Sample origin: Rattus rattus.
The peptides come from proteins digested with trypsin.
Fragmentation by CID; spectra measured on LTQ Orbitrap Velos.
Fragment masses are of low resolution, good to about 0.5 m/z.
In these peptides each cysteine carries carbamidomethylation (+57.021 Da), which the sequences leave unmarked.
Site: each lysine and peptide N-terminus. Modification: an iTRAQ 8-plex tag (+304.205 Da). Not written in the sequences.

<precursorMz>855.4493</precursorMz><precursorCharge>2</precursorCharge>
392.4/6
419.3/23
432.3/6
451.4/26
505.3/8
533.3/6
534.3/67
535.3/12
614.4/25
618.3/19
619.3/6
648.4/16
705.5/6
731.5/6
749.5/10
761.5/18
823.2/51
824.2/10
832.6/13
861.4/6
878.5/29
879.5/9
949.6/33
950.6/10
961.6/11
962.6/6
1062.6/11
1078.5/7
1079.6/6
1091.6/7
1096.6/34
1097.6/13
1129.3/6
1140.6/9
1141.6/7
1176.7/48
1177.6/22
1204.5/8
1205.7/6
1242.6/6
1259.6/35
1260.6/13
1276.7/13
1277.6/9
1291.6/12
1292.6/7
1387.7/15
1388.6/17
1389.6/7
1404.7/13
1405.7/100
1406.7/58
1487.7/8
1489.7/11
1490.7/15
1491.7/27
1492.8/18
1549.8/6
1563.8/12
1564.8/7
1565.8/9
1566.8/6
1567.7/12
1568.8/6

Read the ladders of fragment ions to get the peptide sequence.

With m/z 855.4493 and charge 2+, the precursor has a neutral mass of 1708.884 Da.

y-ion series, C-terminus onward, starting at 19.018 (water plus a proton):
y1 451.4: +432.4 = K(+304.21)
y2 614.4: +163.0 = Y
y3 761.5: +147.1 = F
y4 832.6: +71.1 = A
y5 961.6: +129.0 = E
y6 1062.6: +101.0 = T
y7 1176.7: +114.1 = N
y8 1291.6: +114.9 = D
The gap from the last y ion to the whole peptide (MH+) is 418.3, which corresponds to N with the terminal +304.21

b ions in order from the N-terminus, measured from a proton (1.007):
b1 419.3: +418.3 = N with the terminal +304.21
b2 534.3: +115.0 = D
b3 648.4: +114.1 = N
b4 749.5: +101.1 = T
b5 878.5: +129.0 = E
b6 949.6: +71.1 = A
b7 1096.6: +147.0 = F
b8 1259.6: +163.0 = Y
Last b -> MH+ - H2O (whole peptide): 432.3 = K(+304.21)

Answer: the peptide is NDNTEAFYK, with calculated mass 1708.888 Da.

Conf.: confident, 99%
Assigned peaks:
b2: 534.3
y7: 1176.7
b8: 1259.6
b7: 1096.6
b6: 949.6
b5: 878.5
y1: 451.4
y2: 614.4
b1: 419.3
y7 13C: 1177.6
y3: 761.5
b3: 648.4
y4: 832.6
b8 13C: 1260.6
b7 13C: 1097.6
y8: 1291.6
b2 13C: 535.3
y5: 961.6
y6: 1062.6
b6 13C: 950.6
b4: 749.5
b5 13C: 879.5
y8 13C: 1292.6
b7-H2O: 1078.5
b5-NH3: 861.4
b4-H2O: 731.5
b8-NH3: 1242.6
y5 13C: 962.6